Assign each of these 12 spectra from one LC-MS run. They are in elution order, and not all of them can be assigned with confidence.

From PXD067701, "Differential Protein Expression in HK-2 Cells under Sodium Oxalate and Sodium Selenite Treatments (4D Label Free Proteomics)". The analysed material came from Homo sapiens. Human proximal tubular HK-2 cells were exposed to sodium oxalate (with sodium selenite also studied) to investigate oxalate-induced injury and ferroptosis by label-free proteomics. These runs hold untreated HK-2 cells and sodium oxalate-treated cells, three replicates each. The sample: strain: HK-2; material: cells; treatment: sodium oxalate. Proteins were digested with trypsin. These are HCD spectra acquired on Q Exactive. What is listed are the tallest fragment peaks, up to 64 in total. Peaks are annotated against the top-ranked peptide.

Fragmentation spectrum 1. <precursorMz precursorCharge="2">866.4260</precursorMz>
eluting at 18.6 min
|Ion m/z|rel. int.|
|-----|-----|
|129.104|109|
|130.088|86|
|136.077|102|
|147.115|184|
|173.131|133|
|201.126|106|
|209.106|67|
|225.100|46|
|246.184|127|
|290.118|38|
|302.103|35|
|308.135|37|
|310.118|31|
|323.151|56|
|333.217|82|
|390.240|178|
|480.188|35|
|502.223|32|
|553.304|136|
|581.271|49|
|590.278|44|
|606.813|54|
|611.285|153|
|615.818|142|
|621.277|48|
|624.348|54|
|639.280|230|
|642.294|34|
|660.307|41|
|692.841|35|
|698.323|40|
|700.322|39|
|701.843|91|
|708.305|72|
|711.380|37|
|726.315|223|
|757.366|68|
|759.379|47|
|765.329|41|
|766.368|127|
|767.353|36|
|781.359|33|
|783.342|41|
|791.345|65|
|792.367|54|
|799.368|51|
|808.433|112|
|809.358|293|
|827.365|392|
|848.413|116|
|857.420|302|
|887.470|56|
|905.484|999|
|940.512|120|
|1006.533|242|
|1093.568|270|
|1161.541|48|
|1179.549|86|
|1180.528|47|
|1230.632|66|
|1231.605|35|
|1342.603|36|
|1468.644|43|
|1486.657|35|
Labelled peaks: y1 +K at 147.115 | y2 +V at 246.184 | y3 +S at 333.217 | y4 +G at 390.240 | y5 +Y at 553.304 | y6 +A at 624.348 | y7 +S at 711.380 | y8 +P at 808.433 | y9 +P at 905.484 | y10 +T at 1006.533 | y11 +S at 1093.568 | y12 +H at 1230.632 | y12 2+ at 615.818 | y14 2+ +GD at 701.843 | y15 2+ +E at 766.368 | b2 +SL at 201.126 | b5 +EGD at 502.223 | b6 +H at 639.280 | b7 +S at 726.315 | b8 +T at 827.365 | b12 at 1179.549 | b12 2+ at 590.278 | b13 +Y at 1342.603 | b14 2+ +G at 700.322 | b15 +S at 1486.657 | y1-H2O at 129.104 | y1-NH3 at 130.088 | y9-H2O at 887.470 | y12-H2O 2+ at 606.813 | y14-H2O 2+ at 692.841 | y15-H2O 2+ at 757.366 | b6-H2O at 621.277 | b7-H2O at 708.305 | b8-H2O at 809.358 | b12-H2O at 1161.541 | b12-H2O 2+ at 581.271 | b15-H2O at 1468.644 | a2 at 173.131 | a6 at 611.285 | a7 at 698.323 | a8 at 799.368 | precursor-H2O 2+ at 857.420 | int HS at 225.100 | int EGD at 302.103 | int GDH at 310.118 | immonium Y at 136.077
Putative IDs:
1. SLEGDHSTPPSAYGSVK 0.99
Chemical formula: C74H114N20O28
Calculated mass: 1730.8111 Da
Bond coverage: 14 of 16

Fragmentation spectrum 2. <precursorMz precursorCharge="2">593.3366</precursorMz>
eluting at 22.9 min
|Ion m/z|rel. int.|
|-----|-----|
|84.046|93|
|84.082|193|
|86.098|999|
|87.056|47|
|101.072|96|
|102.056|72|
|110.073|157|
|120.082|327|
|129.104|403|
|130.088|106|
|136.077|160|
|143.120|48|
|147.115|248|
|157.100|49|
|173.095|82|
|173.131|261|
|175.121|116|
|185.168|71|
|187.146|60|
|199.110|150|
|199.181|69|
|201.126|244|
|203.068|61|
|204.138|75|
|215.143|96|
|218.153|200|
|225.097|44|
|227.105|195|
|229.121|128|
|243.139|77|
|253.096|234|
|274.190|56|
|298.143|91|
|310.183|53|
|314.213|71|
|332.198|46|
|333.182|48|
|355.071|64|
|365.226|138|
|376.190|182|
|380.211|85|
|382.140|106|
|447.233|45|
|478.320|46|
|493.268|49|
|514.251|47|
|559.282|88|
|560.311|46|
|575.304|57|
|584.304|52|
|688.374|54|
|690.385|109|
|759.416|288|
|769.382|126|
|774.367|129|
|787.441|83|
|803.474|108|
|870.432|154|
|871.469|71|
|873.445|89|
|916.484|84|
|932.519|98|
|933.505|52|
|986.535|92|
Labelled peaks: y1 +K at 147.115 | y2 +G at 204.138 | y3 +Q at 332.198 | y5 +EV at 560.311 | y6 +Q at 688.374 | y7 +V at 787.441 | y8 +E at 916.484 | b2 +GV at 157.100 | y1-NH3 at 130.088 | a2 at 129.104 | immonium E-H2O at 84.046 | immonium K-NH3 at 84.082 | immonium L/I at 86.098 | immonium Q at 101.072 | immonium E at 102.056
Putative IDs:
1. GVIEVQEVQGK 0.98
Chemical formula: C51H88N14O18
Calculated mass: 1184.6401 Da
Bond coverage: 8 of 10

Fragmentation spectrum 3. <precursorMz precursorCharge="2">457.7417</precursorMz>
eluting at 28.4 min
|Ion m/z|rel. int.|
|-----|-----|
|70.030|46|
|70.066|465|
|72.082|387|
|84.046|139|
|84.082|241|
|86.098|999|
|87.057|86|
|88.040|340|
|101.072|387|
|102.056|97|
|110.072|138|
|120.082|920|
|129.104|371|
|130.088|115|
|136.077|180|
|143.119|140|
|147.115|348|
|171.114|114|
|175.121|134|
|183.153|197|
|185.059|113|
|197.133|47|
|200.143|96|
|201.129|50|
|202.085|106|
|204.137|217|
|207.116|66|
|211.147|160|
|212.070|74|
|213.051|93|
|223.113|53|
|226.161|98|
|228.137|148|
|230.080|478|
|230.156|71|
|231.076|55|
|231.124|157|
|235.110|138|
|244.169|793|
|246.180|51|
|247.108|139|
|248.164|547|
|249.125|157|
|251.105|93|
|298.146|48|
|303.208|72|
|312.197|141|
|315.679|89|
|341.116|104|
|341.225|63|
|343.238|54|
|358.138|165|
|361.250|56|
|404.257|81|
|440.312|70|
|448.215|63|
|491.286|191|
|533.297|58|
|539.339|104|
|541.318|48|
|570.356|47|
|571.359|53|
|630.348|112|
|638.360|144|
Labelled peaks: y1 +K at 147.115 | y2 +G at 204.137 | y3 +V at 303.208 | y4 +T at 404.257 | y5 +S at 491.286 | y6 +F at 638.360 | y1-H2O at 129.104 | y1-NH3 at 130.088 | a1 at 102.056 | a2 at 249.125 | immonium V at 72.082 | immonium E-H2O at 84.046 | immonium K-NH3 at 84.082 | immonium F at 120.082
Putative IDs:
1. EFFSTVGK 0.95
Chemical formula: C43H63N9O13
Calculated mass: 913.4545 Da
Bond coverage: 6 of 7

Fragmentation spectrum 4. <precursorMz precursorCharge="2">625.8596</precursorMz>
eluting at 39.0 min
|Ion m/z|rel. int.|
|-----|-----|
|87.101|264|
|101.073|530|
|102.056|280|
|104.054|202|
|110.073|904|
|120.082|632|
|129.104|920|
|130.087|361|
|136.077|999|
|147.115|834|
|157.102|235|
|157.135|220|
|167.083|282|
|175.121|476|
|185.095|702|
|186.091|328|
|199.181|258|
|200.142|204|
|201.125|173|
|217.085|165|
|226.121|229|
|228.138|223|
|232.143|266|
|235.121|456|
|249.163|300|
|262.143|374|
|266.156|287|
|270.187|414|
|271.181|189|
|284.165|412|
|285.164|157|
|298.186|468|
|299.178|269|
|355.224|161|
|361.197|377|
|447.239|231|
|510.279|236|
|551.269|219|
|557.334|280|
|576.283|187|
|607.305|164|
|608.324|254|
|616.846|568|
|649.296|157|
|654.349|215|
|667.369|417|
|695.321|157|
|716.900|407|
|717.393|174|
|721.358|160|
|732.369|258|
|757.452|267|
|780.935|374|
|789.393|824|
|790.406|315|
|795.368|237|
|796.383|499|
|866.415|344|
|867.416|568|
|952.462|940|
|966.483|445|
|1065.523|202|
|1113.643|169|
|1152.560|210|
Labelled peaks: y1 +K at 147.115 | y2 +D at 262.143 | y10 at 1113.643 | y10 2+ at 557.334 | b2 +HP at 235.121 | b5 +QMI at 607.305 | y1-H2O at 129.104 | y1-NH3 at 130.087 | precursor-H2O 2+ at 616.846 | immonium Q at 101.073 | immonium M at 104.054 | immonium H at 110.073
Putative IDs:
1. HPQMIAVLVDK 0.80

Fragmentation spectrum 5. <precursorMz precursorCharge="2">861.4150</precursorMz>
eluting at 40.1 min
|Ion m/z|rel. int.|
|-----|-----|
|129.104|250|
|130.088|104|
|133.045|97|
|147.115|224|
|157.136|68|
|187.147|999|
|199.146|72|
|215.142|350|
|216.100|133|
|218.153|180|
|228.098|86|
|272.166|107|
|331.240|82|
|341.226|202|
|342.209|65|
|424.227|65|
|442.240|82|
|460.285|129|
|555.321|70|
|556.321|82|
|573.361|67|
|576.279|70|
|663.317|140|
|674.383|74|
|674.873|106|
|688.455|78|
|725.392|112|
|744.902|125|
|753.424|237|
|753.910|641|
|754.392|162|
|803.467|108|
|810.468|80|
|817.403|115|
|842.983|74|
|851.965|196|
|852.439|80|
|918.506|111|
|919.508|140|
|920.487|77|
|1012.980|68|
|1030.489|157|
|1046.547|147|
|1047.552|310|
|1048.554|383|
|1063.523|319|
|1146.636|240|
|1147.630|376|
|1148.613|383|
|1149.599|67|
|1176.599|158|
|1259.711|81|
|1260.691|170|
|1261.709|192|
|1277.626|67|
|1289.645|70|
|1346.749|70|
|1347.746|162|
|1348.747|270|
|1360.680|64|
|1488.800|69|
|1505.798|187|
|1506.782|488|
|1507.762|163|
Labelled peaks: y1 +K at 147.115 | y4 +WEN at 576.279 | y5 +S at 663.317 | y9 at 1063.523 | y10 +L at 1176.599 | b2 +NT at 216.100 | y1-H2O at 129.104 | y1-NH3 at 130.088
Putative IDs:
1. NTDNTLGTEISWENK 0.90
Chemical formula: C72H112N20O29
Calculated mass: 1720.7904 Da
Bond coverage: 6 of 14

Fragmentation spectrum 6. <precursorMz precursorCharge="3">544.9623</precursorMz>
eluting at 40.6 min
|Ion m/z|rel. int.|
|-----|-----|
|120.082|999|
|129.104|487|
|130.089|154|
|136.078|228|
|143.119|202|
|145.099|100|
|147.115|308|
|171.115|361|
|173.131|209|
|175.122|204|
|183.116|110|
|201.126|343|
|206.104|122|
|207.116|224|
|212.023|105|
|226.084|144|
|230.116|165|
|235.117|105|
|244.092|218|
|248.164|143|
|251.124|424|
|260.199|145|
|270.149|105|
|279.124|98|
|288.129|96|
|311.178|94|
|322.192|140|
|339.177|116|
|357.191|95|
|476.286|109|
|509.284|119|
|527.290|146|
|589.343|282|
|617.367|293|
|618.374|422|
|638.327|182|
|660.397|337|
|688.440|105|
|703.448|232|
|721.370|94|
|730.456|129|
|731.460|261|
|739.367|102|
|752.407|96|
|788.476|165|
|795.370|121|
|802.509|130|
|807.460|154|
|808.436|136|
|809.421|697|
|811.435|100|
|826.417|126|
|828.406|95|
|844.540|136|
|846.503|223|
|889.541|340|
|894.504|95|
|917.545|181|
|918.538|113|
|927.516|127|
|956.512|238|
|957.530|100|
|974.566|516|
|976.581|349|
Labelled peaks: y1 +K at 147.115 | y2 +L at 260.199 | y6 at 660.397 | y7 +F at 807.460 | y8 +S at 894.504 | b5 at 509.284 | b6 +E at 638.327 | b7 +T at 739.367 | b8 +S at 826.417 | y1-H2O at 129.104 | y1-NH3 at 130.089 | y6-NH3 2+ at 322.192 | b7-H2O at 721.370 | immonium F at 120.082
Putative IDs:
1. KPAPDETSFSEALLK 0.90
Chemical formula: C73H117N17O25
Calculated mass: 1631.8407 Da
Bond coverage: 7 of 14

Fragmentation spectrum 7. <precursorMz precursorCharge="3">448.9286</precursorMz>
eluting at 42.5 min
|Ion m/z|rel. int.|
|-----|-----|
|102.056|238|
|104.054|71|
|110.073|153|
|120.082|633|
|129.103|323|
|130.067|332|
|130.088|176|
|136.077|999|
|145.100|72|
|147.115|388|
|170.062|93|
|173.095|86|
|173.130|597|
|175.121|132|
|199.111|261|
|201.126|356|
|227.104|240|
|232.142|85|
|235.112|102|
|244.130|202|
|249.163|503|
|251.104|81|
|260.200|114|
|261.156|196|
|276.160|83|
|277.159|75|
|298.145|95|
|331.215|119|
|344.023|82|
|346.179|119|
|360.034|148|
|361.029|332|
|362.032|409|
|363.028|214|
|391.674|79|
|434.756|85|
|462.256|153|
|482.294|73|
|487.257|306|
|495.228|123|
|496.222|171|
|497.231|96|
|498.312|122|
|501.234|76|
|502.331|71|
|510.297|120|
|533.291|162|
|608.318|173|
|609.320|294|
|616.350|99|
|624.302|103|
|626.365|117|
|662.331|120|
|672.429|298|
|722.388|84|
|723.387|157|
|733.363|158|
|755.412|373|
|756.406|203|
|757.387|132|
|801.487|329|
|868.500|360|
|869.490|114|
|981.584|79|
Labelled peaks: y1 +K at 147.115 | y2 +L at 260.200 | y4 +TH at 498.312 | y5 +Q at 626.365 | y6 +E at 755.412 | y7 +L at 868.500 | y7 2+ at 434.756 | y8 +L at 981.584 | y10 2+ +YS at 616.350 | b2 +LY at 277.159 | y1-H2O at 129.103 | y1-NH3 at 130.088 | y8-H2O 2+ at 482.294 | b3-H2O at 346.179 | a2 at 249.163 | int EQTH at 496.222 | immonium E at 102.056 | immonium H at 110.073 | immonium Y at 136.077
Putative IDs:
1. LYSLLEQTHLK 0.99
Chemical formula: C62H101N15O18
Calculated mass: 1343.7449 Da
Bond coverage: 9 of 10

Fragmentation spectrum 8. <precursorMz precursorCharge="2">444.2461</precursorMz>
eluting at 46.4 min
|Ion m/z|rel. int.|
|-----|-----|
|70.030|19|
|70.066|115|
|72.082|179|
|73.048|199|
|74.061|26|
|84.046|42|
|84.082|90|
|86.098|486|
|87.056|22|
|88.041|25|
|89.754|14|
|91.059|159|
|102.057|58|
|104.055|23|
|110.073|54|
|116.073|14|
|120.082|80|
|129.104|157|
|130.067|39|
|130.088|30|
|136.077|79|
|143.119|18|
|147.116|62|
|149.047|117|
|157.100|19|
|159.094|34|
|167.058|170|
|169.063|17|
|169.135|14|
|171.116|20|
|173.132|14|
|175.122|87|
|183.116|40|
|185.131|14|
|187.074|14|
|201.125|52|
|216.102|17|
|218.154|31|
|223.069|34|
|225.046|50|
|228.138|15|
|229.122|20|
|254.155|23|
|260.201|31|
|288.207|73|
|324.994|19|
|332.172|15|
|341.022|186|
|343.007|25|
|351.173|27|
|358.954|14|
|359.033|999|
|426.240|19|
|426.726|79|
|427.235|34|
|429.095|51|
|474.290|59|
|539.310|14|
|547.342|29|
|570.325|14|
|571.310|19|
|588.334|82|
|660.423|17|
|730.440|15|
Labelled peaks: y1 +R at 175.122 | y2 +L at 288.207 | y3 +W at 474.290 | y4 +N at 588.334 | b2 +EG at 187.074 | y4-H2O at 570.325 | y4-NH3 at 571.310 | b2-H2O at 169.063 | a1 at 102.057 | immonium E-H2O at 84.046 | immonium L/I at 86.098 | immonium N at 87.056 | immonium W at 159.094
Putative IDs:
1. EGLNWLR 0.85
Chemical formula: C40H62N12O11
Calculated mass: 886.4661 Da
Bond coverage: 5 of 6

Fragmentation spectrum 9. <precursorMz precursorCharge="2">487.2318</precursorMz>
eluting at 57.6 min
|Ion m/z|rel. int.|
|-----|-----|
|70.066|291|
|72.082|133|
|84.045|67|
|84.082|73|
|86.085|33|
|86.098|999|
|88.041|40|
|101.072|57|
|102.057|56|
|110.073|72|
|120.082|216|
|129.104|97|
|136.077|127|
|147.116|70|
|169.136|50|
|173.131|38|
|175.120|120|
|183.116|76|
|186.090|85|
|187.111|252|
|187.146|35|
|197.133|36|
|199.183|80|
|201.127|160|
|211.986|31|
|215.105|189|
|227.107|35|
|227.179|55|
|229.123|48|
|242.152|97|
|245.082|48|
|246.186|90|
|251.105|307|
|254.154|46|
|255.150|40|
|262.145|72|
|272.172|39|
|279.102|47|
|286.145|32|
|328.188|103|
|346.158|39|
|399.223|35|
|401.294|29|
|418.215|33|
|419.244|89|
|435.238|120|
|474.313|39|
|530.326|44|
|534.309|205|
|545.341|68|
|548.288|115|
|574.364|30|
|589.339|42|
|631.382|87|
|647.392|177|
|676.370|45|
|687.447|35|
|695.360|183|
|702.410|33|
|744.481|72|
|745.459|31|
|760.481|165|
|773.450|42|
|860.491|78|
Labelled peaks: y1 +R at 175.120 | y2 +P at 272.172 | y3 +F at 419.244 | y4 +E at 548.288 | y5 +F at 695.360 | b2 +DY at 279.102 | y2-NH3 at 255.150 | a1 at 88.041 | a2 at 251.105 | immonium P at 70.066 | immonium E-H2O at 84.045 | immonium E at 102.057 | immonium F at 120.082 | immonium Y at 136.077
Putative IDs:
1. DYFEFPR 0.75

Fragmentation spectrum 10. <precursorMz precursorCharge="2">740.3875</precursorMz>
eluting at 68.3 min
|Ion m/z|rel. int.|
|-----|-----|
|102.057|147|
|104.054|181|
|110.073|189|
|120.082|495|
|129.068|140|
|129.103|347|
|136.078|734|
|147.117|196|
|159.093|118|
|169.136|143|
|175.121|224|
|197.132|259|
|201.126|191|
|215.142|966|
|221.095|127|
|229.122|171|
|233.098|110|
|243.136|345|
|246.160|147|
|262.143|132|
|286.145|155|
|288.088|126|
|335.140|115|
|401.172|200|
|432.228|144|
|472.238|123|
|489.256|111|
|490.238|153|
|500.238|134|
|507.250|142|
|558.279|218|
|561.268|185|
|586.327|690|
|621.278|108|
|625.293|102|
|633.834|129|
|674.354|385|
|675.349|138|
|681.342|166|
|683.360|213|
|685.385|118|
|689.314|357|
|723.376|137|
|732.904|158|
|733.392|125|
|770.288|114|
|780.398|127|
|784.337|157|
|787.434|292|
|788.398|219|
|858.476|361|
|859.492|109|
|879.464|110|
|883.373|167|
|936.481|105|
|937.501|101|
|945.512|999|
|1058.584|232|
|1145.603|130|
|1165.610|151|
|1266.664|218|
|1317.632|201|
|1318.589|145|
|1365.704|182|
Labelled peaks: y1 +R at 175.121 | y2 +A at 246.160 | y4 +GE at 432.228 | y5 +E at 561.268 | y6 +L at 674.354 | y7 +I at 787.434 | y8 +A at 858.476 | y9 +S at 945.512 | y10 +L at 1058.584 | b2 +YG at 221.095 | b3 +N at 335.140 | b8-H2O at 788.398 | immonium E at 102.057 | immonium Y at 136.078
Putative IDs:
1. YGNSLSAILEGEAR 0.99
Chemical formula: C63H102N18O23
Calculated mass: 1478.7365 Da
Bond coverage: 11 of 13

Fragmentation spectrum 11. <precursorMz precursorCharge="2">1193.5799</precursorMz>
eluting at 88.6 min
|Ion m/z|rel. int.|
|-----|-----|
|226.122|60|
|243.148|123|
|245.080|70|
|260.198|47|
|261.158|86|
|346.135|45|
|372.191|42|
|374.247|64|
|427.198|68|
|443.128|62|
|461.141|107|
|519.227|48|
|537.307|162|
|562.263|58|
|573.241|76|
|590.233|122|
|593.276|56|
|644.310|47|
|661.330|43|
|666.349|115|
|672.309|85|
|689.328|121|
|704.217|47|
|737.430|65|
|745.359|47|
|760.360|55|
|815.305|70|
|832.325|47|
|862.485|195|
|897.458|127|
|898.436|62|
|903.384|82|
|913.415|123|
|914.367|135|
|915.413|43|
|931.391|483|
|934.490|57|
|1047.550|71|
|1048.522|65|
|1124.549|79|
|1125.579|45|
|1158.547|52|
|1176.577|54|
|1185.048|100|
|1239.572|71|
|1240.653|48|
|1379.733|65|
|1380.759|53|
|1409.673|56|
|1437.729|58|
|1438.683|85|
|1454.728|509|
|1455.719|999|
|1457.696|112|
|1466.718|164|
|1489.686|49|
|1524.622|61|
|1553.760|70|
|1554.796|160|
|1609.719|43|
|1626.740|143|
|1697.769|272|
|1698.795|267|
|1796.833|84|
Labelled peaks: y2 +LK at 260.198 | y3 +N at 374.247 | y4 +Y at 537.307 | y6 +SI at 737.430 | y7 +C[Carbamidomethyl] at 897.458 | y13 at 1466.718 | y14 +C[Carbamidomethyl] at 1626.740 | y15 +A at 1697.769 | y16 +V at 1796.833 | b5 at 427.198 | b7 +YV at 689.328 | b8 +A at 760.360 | b15 at 1489.686 | y14-NH3 at 1609.719 | b6-NH3 at 573.241 | b7-NH3 at 672.309 | b9-NH3 at 903.384 | a7 at 661.330 | precursor-NH3 2+ at 1185.048
Putative IDs:
1. APSGNYVAC[Carbamidomethyl]GGLDNIC[Carbamidomethyl]SIYNLK 0.90
Chemical formula: C102H160N28O34S2
Calculated mass: 2385.1093 Da
Bond coverage: 10 of 21

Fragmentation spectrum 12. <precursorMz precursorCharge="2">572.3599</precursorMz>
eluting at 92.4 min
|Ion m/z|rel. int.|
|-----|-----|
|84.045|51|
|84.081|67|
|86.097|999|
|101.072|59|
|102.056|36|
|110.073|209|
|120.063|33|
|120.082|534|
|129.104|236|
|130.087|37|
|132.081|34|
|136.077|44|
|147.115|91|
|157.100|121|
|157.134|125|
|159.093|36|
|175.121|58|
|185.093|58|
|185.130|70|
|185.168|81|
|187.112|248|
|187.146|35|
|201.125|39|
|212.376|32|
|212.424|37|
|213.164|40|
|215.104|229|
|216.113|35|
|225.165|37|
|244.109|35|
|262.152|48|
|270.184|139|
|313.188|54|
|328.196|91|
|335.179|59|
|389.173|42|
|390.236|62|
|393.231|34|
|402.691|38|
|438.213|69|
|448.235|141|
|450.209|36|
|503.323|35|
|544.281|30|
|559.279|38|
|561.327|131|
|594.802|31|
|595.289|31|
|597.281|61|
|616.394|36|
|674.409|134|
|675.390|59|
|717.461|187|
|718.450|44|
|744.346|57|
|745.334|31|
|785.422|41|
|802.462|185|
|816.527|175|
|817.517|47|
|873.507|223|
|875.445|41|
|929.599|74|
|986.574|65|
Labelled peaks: y1 +K at 147.115 | y4 +TAA at 390.236 | y5 +I at 503.323 | y6 +I at 616.394 | y7 +T at 717.461 | y8 +V at 816.527 | y9 +I at 929.599 | b2 +DV at 215.104 | y1-H2O at 129.104 | y1-NH3 at 130.087 | y2-NH3 at 201.125 | a2 at 187.112 | immonium K-NH3 at 84.081 | immonium L/I at 86.097
Putative IDs:
1. DVIVTIITAAK 0.99
Chemical formula: C52H94N12O16
Calculated mass: 1142.6911 Da
Bond coverage: 7 of 10